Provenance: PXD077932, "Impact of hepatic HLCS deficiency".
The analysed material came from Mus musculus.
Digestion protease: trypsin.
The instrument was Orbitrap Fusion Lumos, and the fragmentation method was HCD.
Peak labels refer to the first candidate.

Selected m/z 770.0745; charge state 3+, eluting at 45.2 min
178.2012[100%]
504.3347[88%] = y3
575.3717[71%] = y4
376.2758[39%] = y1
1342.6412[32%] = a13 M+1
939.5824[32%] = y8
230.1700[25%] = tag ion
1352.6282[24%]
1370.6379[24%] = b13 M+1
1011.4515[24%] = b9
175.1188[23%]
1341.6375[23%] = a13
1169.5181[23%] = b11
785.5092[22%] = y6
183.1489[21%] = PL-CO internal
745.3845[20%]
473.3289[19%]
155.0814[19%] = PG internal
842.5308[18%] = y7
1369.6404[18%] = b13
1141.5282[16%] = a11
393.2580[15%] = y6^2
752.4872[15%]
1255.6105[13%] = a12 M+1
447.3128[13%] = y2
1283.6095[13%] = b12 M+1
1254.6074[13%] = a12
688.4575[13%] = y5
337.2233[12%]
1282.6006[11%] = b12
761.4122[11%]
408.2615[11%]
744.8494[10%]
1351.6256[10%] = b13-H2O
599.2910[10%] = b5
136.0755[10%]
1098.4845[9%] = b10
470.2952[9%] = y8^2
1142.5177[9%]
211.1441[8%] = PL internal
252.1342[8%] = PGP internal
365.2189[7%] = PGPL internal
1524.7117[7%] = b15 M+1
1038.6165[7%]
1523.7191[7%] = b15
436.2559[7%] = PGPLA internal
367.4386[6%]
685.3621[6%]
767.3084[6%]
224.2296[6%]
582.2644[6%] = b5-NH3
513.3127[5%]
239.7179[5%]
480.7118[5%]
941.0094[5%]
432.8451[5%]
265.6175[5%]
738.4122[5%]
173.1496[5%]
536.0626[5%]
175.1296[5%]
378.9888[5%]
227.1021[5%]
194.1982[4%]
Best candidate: AENQRPAEDSALSPGPLAGAK[TMT6plex] (confident, 99%)
Modified residues: a TMT 6/10/11-plex tag on K21
Mass error: -0.2 ppm
Intensity explained: 65%
Bond coverage: 13 of 20
Organism: Mus musculus
Observed mass: 2307.202 Da